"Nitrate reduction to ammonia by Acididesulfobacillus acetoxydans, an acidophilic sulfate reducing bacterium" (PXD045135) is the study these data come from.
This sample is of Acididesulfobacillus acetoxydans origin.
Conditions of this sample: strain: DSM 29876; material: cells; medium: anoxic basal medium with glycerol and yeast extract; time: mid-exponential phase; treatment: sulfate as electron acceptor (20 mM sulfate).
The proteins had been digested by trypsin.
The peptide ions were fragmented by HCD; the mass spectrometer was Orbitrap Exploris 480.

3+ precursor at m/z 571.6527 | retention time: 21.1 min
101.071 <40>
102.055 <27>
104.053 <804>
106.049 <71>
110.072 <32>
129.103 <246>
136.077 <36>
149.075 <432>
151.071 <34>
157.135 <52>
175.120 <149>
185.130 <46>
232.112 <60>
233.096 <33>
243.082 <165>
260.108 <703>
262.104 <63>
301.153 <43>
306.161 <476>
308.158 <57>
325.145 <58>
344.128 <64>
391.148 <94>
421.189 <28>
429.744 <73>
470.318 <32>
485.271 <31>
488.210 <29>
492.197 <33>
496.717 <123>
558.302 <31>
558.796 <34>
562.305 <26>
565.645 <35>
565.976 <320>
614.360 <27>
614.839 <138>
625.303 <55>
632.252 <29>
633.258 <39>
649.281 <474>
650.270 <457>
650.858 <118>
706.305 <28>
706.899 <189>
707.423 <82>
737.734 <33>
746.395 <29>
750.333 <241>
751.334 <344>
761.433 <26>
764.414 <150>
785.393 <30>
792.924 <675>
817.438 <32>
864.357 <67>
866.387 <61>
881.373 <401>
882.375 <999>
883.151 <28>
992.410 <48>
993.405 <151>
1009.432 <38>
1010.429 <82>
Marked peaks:
175.120	y(1) +R
429.744	y(7)++
558.302	y(9)++ +QE
614.839	y(10)++ +L
706.899	y(12)++ +LA
764.414	y(13)++ +D
792.924	y(14)++ +G
301.153	b(3) +KGD
485.271	b(5) +LA
565.645	precursor-H2O+++
565.976	precursor-NH3+++
101.071	imm(Q)
102.055	imm(E)
Putative peptide: KGDLALQEGLERVER
Match confidence: 0.99
PTMs: none | Calculated monoisotopic mass: 1711.9217 Da | Precursor mass error: +8.5 ppm | Bonds covered: 7 of 14 | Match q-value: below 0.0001 | Source protein: Acyl-CoA dehydrogenase member 9, mitochondrial (DEACI_1775, A0A8S0WFK1) | Position in protein: 423-437 | Residues the ladder does not order: L4-A5, Q7-E8, G9-E14
Another precursor seems to contribute: MQMTPMDMR (2+, m/z 570.74): b(2) 260.108, y(2) 306.161, b(3) 391.148, y(3) 421.189, b(4) 492.197, y(5) 649.281, y(6) 750.333, y(7) 881.373, y(8) 1009.432